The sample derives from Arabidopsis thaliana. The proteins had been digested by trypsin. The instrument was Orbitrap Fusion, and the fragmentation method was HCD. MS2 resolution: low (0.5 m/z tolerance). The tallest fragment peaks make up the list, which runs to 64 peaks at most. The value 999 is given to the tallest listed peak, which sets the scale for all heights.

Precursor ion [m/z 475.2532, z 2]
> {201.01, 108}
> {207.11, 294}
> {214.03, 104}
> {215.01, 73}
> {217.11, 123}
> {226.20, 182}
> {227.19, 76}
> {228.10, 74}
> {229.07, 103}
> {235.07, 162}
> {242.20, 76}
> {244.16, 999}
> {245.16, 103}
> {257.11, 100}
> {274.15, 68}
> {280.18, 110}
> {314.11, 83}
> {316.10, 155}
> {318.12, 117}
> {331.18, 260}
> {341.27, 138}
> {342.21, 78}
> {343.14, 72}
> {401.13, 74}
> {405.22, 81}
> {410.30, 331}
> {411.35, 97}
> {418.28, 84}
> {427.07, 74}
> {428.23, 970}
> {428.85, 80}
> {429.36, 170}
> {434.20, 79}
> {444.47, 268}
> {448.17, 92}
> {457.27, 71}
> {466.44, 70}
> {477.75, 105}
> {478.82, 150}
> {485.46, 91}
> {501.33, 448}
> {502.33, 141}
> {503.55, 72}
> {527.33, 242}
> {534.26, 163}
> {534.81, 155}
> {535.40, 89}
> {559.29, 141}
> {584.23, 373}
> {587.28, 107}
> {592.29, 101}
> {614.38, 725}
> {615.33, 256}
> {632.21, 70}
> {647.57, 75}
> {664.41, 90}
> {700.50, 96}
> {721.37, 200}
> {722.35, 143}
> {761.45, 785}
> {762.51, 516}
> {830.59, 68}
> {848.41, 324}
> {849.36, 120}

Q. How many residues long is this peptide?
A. Number of residues: 9.

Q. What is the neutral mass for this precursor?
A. In daltons, 948.492, from (m/z − 1.00728) × 2.

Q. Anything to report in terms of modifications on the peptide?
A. No, nothing to report.

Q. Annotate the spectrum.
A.
244.16: y2+ +PK
331.18: y3+ +S
428.23: y4+ +P
527.33: y5+ +V
614.38: y6+ +S
761.45: y7+ +F
848.41: y8+ +S
226.20: y2-H2O+
318.12: b3-H2O+
405.22: b4-H2O+
466.44: p-H2O++
615.33: y6+ iso1
849.36: y8+ iso1

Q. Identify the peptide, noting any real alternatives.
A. TSFSVPSPK
Probability: 99%

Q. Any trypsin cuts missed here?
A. None were missed.